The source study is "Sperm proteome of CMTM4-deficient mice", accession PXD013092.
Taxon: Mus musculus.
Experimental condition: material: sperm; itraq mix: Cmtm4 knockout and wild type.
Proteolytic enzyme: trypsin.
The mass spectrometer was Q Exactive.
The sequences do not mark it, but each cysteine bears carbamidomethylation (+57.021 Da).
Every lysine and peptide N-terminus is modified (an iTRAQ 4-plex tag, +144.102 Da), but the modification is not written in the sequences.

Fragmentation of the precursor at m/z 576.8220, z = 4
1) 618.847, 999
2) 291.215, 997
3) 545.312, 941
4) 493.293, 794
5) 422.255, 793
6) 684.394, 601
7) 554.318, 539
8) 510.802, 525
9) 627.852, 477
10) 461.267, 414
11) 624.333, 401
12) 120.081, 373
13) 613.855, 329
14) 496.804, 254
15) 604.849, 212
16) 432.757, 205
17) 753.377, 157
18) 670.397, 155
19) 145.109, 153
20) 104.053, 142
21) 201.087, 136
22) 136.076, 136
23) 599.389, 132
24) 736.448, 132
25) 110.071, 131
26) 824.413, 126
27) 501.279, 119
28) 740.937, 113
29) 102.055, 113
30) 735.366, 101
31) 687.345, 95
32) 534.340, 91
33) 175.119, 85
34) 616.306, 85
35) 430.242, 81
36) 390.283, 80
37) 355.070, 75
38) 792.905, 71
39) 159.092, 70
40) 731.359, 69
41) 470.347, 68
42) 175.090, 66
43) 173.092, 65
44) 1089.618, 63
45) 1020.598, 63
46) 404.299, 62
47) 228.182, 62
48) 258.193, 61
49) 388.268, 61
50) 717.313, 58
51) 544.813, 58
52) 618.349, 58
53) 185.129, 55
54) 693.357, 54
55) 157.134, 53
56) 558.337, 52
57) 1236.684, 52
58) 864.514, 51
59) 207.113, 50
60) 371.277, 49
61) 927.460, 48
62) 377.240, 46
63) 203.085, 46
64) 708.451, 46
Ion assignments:
y_1	291.22
y_2	422.26
y_3	493.29
y_4	624.33
y_5	753.38
y_6	824.41
b_1	258.19
b_2	371.28
b_3	470.35
b_4	599.39
b_5	736.45
b_6	864.51
b_6(2+)	432.76
b_7(2+)	461.27
b_8	1020.60
b_8(2+)	510.80
b_9(2+)	554.32
b_10(2+)	627.85
b_11(2+)	684.39
b_12(2+)	740.94
y_5-H2O	735.37
b_9-H2O	1089.62
b_9-H2O(2+)	545.31
b_10-H2O	1236.68
b_10-H2O(2+)	618.85
a_5	708.45
int(LA-CO)	157.13
int(AE-CO)	173.09
int(MA-CO)	175.09
int(LA)	185.13
int(AE)	201.09
int(MA)	203.09
imm. E	102.06
imm. M	104.05
imm. H	110.07
imm. F	120.08
tag ion	145.11
Best match: LLVEHQGVSFLLAEMAMK (99%)
Molecular formula: C99[13C]6H174N24[15N]2O27S2 | Theoretical neutral mass: 2303.2625 Da | Precursor mass error: -1.6 ppm | Explained intensity: 80% | Source protein: Medium-chain specific acyl-CoA dehydrogenase, mitochondrial (Acadm, P45952) | Position in protein: 312-329 | Precursor neutral mass: 2303.259 Da | Order taken from the database: none